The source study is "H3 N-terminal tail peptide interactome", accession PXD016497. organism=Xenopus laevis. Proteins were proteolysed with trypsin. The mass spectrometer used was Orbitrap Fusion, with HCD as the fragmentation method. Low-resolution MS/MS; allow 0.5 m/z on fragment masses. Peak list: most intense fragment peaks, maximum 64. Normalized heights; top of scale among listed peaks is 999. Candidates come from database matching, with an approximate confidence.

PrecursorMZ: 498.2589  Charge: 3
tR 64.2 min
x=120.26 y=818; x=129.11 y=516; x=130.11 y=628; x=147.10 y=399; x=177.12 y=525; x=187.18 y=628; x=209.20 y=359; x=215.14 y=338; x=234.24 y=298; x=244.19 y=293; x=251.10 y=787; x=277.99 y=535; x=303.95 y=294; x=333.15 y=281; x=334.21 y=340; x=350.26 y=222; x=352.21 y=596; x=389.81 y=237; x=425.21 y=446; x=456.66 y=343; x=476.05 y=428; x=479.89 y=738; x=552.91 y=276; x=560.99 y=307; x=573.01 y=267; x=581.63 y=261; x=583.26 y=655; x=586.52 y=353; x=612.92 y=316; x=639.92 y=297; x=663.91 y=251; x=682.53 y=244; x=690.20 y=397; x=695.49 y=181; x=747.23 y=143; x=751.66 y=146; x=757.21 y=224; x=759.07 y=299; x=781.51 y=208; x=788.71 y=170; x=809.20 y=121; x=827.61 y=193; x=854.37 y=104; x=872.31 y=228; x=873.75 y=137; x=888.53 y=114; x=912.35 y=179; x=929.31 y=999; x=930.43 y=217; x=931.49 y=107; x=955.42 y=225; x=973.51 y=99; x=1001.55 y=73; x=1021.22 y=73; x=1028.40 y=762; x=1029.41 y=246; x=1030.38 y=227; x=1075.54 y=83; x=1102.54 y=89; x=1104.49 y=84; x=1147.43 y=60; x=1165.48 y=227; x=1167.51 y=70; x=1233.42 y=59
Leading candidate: LTLHVGDGFQFMK - very strong, 99%
Elemental formula: C69H105N17O18S
Backbone bonds with an ion: 10 of 12
From protein: Spermidine synthase (srm.L, Q6NRP7)
Taxon: Xenopus laevis
Neutral mass: 1491.755 Da
Labelled peaks:
x=120.26 y=818 [?]; x=129.11 y=516 [y1-18]; x=130.11 y=628 [?]; x=147.10 y=399 [y1]; x=177.12 y=525 [?]; x=187.18 y=628 [a2]; x=209.20 y=359 [?]; x=215.14 y=338 [b2]; x=234.24 y=298 [?]; x=244.19 y=293 [?]; x=251.10 y=787 [?]; x=277.99 y=535 [y2]; x=303.95 y=294 [?]; x=333.15 y=281 [?]; x=334.21 y=340 [?]; x=350.26 y=222 [?]; x=352.21 y=596 [?]; x=389.81 y=237 [?]; x=425.21 y=446 [y3]; x=456.66 y=343 [?]; x=476.05 y=428 [?]; x=479.89 y=738 [?]; x=552.91 y=276 [?]; x=560.99 y=307 [?]; x=573.01 y=267 [?]; x=581.63 y=261 [?]; x=583.26 y=655 [y10^2]; x=586.52 y=353 [?]; x=612.92 y=316 [?]; x=639.92 y=297 [y11^2]; x=663.91 y=251 [?]; x=682.53 y=244 [?]; x=690.20 y=397 [y12^2]; x=695.49 y=181 [?]; x=747.23 y=143 [?]; x=751.66 y=146 [?]; x=757.21 y=224 [y6]; x=759.07 y=299 [?]; x=781.51 y=208 [?]; x=788.71 y=170 [?]; x=809.20 y=121 [?]; x=827.61 y=193 [?]; x=854.37 y=104 [y7-18]; x=872.31 y=228 [y7]; x=873.75 y=137 [?]; x=888.53 y=114 [?]; x=912.35 y=179 [y8-17]; x=929.31 y=999 [y8]; x=930.43 y=217 [y8+i]; x=931.49 y=107 [?]; x=955.42 y=225 [?]; x=973.51 y=99 [?]; x=1001.55 y=73 [?]; x=1021.22 y=73 [?]; x=1028.40 y=762 [y9]; x=1029.41 y=246 [y9+i]; x=1030.38 y=227 [?]; x=1075.54 y=83 [?]; x=1102.54 y=89 [?]; x=1104.49 y=84 [?]; x=1147.43 y=60 [y10-18]; x=1165.48 y=227 [y10]; x=1167.51 y=70 [?]; x=1233.42 y=59 [?]